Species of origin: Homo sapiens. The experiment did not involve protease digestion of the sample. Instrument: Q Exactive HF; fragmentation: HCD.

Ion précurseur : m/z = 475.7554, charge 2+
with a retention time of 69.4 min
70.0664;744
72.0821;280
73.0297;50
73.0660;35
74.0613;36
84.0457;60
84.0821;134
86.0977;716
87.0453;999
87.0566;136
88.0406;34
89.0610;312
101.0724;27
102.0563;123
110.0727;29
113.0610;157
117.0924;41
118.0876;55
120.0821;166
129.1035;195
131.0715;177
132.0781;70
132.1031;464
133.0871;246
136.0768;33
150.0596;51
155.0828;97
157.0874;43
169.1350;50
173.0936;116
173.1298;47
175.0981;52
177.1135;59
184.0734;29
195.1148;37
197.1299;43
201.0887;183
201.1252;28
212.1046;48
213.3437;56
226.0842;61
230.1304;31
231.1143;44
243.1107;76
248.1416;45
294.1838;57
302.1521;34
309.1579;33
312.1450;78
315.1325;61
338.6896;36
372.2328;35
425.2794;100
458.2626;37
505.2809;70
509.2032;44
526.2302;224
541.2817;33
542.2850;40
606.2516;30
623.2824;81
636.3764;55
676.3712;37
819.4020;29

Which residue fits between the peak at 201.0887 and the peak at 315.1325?
Gap: 114.0438 | Match: asparagine (N) | Residue mass: 114.0429

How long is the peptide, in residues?
10 residues in total.

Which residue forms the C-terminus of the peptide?
L/I, leucine or isoleucine.

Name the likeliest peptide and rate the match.
1. AENPGGPPVL [0.99]

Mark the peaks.
132.1031 y1, 425.2794 y4, 636.3764 y7, 201.0887 b2, 315.1325 b3, 526.2302 b6, 623.2824 b7, 819.4020 b9, 509.2032 b6-NH3, 606.2516 b7-NH3, 173.0936 a2, 155.0828 int PG, 169.1350 int PV-CO, 195.1148 int PP, 197.1299 int PV, 212.1046 int NP, 294.1838 int PPV, 309.1579 int PGGP, 505.2809 int PGGPPV, 70.0664 immonium P, 72.0821 immonium V, 84.0457 immonium E-H2O, 86.0977 immonium L/I, 87.0566 immonium N, 102.0563 immonium E

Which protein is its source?
Zinc finger protein 362 (ZNF362, Q5T0B9), residues 199 to 208.

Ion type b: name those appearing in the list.
b2, b3, b6, b7 and b9.

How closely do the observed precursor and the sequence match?
By calculation the m/z is 475.7507, which means an error of +9.8 ppm.

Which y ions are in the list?
y1, y4 and y7.